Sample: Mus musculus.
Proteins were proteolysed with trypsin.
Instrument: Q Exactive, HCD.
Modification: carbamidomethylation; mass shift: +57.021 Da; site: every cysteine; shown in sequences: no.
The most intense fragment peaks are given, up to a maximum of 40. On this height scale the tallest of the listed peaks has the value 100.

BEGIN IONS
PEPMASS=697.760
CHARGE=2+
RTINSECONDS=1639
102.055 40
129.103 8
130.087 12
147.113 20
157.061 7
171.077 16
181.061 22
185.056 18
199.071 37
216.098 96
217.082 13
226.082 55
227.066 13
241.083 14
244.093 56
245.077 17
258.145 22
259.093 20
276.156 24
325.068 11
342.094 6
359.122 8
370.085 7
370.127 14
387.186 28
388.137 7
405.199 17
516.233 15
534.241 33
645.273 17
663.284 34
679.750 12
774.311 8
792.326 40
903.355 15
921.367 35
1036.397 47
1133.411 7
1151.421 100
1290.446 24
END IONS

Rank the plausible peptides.
NEDDEEEEEEK
Assignment confidence: confident, 99%

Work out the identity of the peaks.
102.055 -> immonium E, 129.103 -> y1-H2O, 130.087 -> y1-NH3, 147.113 -> y1, 216.098 -> a2, 217.082 -> int ED-CO, 226.082 -> b2-H2O, 227.066 -> b2-NH3, 241.083 -> int EE-H2O, 244.093 -> b2, 245.077 -> int ED, 258.145 -> y2-H2O, 259.093 -> int EE, 276.156 -> y2, 342.094 -> b3-NH3, 359.122 -> b3, 370.127 -> int EEE-H2O, 387.186 -> y3-H2O, 388.137 -> int EEE, 405.199 -> y3, 516.233 -> y4-H2O, 534.241 -> y4, 645.273 -> y5-H2O, 663.284 -> y5, 774.311 -> y6-H2O, 792.326 -> y6, 903.355 -> y7-H2O, 921.367 -> y7, 1036.397 -> y8, 1133.411 -> y9-H2O, 1151.421 -> y9

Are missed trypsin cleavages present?
None.

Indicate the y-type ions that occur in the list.
y1, y2, y3, y4, y5, y6, y7, y8 and y9.

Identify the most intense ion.
m/z: 1151.421 | Ion: y9 | Description: the last 9 residues (DDEEEEEEK), charge 1+

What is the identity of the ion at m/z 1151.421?
Assignment for m/z 1151.421: y9, i.e. the last 9 residues (DDEEEEEEK), charge 1+.